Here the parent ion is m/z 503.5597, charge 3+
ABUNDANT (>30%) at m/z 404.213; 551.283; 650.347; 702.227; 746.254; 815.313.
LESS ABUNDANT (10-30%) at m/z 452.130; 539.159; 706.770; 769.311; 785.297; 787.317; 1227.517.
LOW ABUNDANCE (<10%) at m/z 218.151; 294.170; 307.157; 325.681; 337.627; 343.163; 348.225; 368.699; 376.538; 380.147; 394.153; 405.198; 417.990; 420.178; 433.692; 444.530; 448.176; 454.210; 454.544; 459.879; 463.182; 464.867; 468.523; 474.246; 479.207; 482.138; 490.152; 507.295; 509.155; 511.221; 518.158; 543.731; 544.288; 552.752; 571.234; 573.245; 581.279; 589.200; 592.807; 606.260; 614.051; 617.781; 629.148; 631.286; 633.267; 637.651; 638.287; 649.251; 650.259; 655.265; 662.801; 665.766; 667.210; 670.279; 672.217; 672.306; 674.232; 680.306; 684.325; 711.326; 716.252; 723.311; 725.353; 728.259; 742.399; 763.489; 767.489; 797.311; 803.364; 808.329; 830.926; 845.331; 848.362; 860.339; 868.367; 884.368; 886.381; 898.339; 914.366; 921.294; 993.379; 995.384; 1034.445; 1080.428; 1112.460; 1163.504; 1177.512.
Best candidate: SPASDTYIVFGEAK with an aluminium ion in place of three protons (+23.958 Da) (unlocalised)
How sure: 90%
Protein match: Nascent polypeptide-associated complex subunit alpha (NACA, Q13765)
Precursor neutral mass: 1507.657 Da
Explained peaks: {"218.15": "y2+", "325.68": "y6++", "343.16": "b4+", "404.21": "y4+", "482.14": "b5+", "551.28": "y5+", "650.35": "y6+", "662.80": "y12++", "711.33": "y13++", "728.26": "b7-H2O+", "746.25": "b7+"}

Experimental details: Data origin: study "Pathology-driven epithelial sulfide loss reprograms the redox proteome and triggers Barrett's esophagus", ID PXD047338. Species sampled: Homo sapiens. Recorded for this sample: material: esophageal biopsy. The protein sample was treated with trypsin for digestion. Source instrument: timsTOF Pro 2.